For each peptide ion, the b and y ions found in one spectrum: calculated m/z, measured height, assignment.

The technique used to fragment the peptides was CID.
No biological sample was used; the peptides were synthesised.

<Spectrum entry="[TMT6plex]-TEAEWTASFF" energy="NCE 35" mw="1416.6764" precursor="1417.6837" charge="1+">
<peak_mz>460.2605 531.2976 572.2715 660.3402 758.3508 846.4195 947.4672 958.4305 1018.5043 1087.4731 1105.5364 1252.6047</peak_mz>
<h>17 25 1 83 4 68 72 4 100 68 84 45</h>
<assignment>"b2" "b3" "y5" "b4" "y6" "b5" "b6" "y8" "b7" "y9" "b8" "b9"</assignment>
</Spectrum>

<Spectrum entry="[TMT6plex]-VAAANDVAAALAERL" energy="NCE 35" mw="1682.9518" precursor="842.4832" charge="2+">
<peak_mz>288.2030 329.2386 372.2242 400.2757 417.2456 471.3128 488.2827 514.7904 542.3500 601.3668 656.3929 672.4039 743.4410 771.4199 776.9359 814.4781 870.4882 913.5466 941.5254 1012.5625 1028.5735 1083.5996 1142.6165 1196.6836 1213.6536 1267.7208 1284.6907 1355.7278 1396.7633</peak_mz>
<h>10 45 4 44 1 81 7 2 28 7 12 7 12 100 5 16 21 72 19 19 6 15 15 8 14 3 11 19 2</h>
<assignment>"y2" "b1" "y7(2+)" "b2" "y3" "b3" "y4" "y10(2+)" "b4" "y5" "b5" "y6" "y7" "b6" "b14(2+)" "y8" "b7" "y9" "b8" "b9" "y10" "b10" "y11" "b11" "y12" "b12" "y13" "y14" "b13"</assignment>
</Spectrum>

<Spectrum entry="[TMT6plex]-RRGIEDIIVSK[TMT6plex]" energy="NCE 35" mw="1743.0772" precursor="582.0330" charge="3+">
<peak_mz>271.6898 300.2006 356.7426 376.2757 386.2713 421.2639 463.3078 478.7774 516.8105 535.3194 562.3762 573.3526 591.8615 601.8633 641.3956 675.4603 679.9139 684.9117 788.5443 903.5712 956.5475</peak_mz>
<h>2 1 2 6 1 18 15 100 2 11 27 2 7 1 7 12 2 3 64 6 1</h>
<assignment>"b2(2+)" "b3(2+)" "b4(2+)" "y1" "b1" "b5(2+)" "y2" "b6(2+)" "y7(2+)" "b7(2+)" "y3" "y8(2+)" "b8(2+)" "y9(2+)" "b9(2+)" "y4" "y10(2+)" "b10(2+)" "y5" "y6" "b6"</assignment>
</Spectrum>

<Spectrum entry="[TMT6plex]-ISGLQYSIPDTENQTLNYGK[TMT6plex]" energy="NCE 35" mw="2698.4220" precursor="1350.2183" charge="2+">
<peak_mz>430.2863 433.2972 487.3078 596.3605 600.3918 710.4034 728.4504 823.4875 891.5137 924.5352 978.5458 986.4967 1050.5260 1052.5938 1091.6299 1166.6367 1179.0947 1188.6826 1295.6793 1303.7096 1396.7269 1404.7572 1511.7539 1533.7998 1608.8066 1647.8428 1721.8907 1775.9014 1808.9227 1876.9490 1971.9861 1990.0331</peak_mz>
<h>2 4 4 9 7 10 23 6 26 7 47 1 1 7 44 11 3 2 4 26 28 2 3 4 100 2 7 3 12 2 7 3</h>
<assignment>"b2" "y2" "b3" "y3" "b4" "y4" "b5" "y5" "b6" "y6" "b7" "y15(2+)" "y16(2+)" "y7" "b8" "y8" "y19(2+)" "b9" "y9" "b10" "y10" "b11" "y11" "b12" "y12" "b13" "y13" "b14" "y14" "b15" "y15" "b16"</assignment>
</Spectrum>

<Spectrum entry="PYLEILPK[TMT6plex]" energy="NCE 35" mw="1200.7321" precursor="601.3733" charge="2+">
<peak_mz>261.1234 374.2074 376.2757 414.7733 471.3153 473.3285 503.2500 552.8469 586.4125 616.3341 699.4966 729.4182 826.4709 828.5392 941.6233</peak_mz>
<h>6 6 13 1 3 100 18 1 39 21 14 62 5 9 6</h>
<assignment>"b2" "b3" "y1" "y5(2+)" "y6(2+)" "y2" "b4" "y7(2+)" "y3" "b5" "y4" "b6" "b7" "y5" "y6"</assignment>
</Spectrum>

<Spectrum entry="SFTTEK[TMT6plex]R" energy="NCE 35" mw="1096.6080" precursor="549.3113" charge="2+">
<peak_mz>175.1190 235.1077 336.1554 381.7372 432.2610 437.2031 462.2554 505.7953 532.3768 566.2457 661.4194 762.4671 863.5148 923.5035</peak_mz>
<h>27 27 21 18 58 9 9 55 100 15 9 12 24 76</h>
<assignment>"y1" "b2" "b3" "y4(2+)" "y5(2+)" "b4" "b6(2+)" "y6(2+)" "y2" "b5" "y3" "y4" "y5" "b6"</assignment>
</Spectrum>

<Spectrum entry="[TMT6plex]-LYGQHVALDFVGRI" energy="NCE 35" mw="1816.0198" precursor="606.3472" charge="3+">
<peak_mz>288.2030 343.2543 345.2245 414.7319 444.2929 464.2661 495.2926 499.7847 506.3176 556.3267 563.3391 563.8220 591.3613 613.8402 687.3744 691.3976 706.3882 736.9086 737.8937 765.4193 819.4723 828.4565 843.4699 890.5094 927.5250 989.5778</peak_mz>
<h>2 2 7 100 10 61 2 99 5 34 79 25 29 19 14 56 34 12 4 4 33 13 3 94 1 14</h>
<assignment>"y2" "b1" "y3" "b5(2+)" "y4" "b6(2+)" "y9(2+)" "b7(2+)" "b2" "b8(2+)" "b3" "y10(2+)" "y5" "b9(2+)" "b10(2+)" "b4" "y6" "b11(2+)" "y13(2+)" "b12(2+)" "y7" "b5" "b13(2+)" "y8" "b6" "y9"</assignment>
</Spectrum>